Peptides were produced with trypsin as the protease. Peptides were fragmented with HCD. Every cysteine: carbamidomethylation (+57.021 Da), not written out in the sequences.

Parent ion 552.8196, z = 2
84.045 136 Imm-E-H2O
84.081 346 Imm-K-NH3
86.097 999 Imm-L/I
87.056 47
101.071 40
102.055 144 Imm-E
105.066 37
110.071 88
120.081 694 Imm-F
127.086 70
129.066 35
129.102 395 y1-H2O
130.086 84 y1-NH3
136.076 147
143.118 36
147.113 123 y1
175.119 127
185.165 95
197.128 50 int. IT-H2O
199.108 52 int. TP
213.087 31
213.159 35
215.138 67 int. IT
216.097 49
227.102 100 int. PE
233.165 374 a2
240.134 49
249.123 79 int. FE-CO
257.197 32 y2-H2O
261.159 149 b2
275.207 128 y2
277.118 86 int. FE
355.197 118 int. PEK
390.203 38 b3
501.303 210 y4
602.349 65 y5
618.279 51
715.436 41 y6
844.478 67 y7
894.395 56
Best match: LFEITPEKK
Posterior probability: 99%
PTMs: none; Molecular formula: C52H85N11O15; Calculated mass: 1103.6227 Da; Error: +1.8 ppm; Precursor neutral mass: 1103.625 Da